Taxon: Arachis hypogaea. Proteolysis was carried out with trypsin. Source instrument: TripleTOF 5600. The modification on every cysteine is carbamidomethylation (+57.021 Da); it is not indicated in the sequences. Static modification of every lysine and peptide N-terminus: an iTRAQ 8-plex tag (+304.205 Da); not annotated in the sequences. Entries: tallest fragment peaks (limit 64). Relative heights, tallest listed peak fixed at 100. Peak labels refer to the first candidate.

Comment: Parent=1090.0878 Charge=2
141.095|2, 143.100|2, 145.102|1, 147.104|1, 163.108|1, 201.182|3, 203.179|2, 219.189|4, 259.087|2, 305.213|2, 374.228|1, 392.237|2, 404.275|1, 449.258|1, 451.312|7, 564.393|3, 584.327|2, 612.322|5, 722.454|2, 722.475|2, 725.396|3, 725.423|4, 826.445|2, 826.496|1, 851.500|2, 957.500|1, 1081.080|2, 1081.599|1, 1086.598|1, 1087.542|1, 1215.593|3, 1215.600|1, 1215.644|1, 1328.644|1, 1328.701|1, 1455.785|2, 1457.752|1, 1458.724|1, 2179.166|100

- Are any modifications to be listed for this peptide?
  Modifications to report: none.

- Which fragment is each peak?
  451.312 [y1 +K]; 564.393 [y2 +L]; 722.475 [y4 +SA]; 851.500 [y5 +E]; 392.237 [b1 +S]; 449.258 [b2 +G]; 612.322 [b3 +Y]; 725.423 [b4 +I]; 826.445 [b5 +T]; 957.500 [b6 +M]; 1215.593 [b8 +EE]; 1328.644 [b9 +L]; 584.327 [a3]; 1081.080 [prec-H2O++]; 1081.599 [prec-NH3++]

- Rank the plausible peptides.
  #1 SGYITMEELESALK 0.99

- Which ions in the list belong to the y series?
  y1, y2, y4 and y5.

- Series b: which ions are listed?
  b1, b2, b3, b4, b5, b6, b8 and b9.